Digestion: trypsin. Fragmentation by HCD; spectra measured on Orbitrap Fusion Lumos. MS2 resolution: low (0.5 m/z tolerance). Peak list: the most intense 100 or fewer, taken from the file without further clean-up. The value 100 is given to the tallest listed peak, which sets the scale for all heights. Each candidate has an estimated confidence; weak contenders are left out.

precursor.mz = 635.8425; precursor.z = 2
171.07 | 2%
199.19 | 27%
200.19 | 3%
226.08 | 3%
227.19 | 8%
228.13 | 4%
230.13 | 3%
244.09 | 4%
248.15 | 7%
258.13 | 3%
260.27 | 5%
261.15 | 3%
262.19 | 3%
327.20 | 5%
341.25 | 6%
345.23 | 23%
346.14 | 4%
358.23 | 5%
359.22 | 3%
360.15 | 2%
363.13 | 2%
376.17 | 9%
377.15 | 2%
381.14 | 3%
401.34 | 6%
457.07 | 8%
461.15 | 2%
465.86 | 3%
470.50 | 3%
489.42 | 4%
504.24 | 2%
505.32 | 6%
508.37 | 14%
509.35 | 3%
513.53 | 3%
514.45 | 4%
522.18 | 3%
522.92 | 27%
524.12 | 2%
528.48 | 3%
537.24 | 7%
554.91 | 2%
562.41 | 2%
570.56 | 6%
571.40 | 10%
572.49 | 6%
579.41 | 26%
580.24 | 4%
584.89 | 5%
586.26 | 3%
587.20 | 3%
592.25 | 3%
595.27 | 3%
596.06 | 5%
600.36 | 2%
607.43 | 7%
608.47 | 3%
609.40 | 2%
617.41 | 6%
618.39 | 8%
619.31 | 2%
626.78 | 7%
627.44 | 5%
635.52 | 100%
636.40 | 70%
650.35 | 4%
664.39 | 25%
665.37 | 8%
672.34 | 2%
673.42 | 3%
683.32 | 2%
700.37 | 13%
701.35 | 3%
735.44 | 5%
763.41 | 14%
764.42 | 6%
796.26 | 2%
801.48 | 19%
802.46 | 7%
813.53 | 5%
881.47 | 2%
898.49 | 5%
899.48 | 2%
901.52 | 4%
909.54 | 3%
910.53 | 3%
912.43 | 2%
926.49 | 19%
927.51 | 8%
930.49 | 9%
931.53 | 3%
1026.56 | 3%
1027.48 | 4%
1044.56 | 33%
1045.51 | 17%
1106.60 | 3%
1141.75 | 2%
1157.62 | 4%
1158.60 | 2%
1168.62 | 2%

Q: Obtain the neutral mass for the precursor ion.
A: Take the m/z, subtract 1.00728, multiply what remains by 2, and you get 1269.670 Da.

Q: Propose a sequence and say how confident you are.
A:
* IINEHGVYPTK, 99%

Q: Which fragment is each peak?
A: y9+ = 1044.56, a2+ = 199.19, y9++ = 522.92, y10++ = 579.41, y6+ = 664.39, y3+ = 345.23, b8+ = 926.49, y7+ = 801.48, y9+ isotope = 1045.51, y4+ = 508.37, b7+ = 763.41, y8+ = 930.49, y6+ isotope = 665.37, b2+ = 227.19, b8+ isotope = 927.51, y7+ isotope = 802.46, y2+ = 248.15, precursor-H2O++ = 626.78, b3+ = 341.25, b7+ isotope = 764.42, y7++ = 401.34, y3-H2O+ = 327.20, a7+ = 735.44, a8+ = 898.49, y10+ = 1157.62, y9-NH3+ = 1027.48, y4+ isotope = 509.35, y8+ isotope = 931.53, y8++ = 465.86, y9-H2O+ = 1026.56, b10-H2O+ = 1106.60, y2-H2O+ = 230.13, b8-NH3+ = 909.54, y8-H2O+ = 912.43, y10+ isotope = 1158.60

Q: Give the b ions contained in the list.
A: b2, b3, b7 and b8.

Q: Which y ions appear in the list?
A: y2, y3, y4, y6, y7, y8, y9 and y10.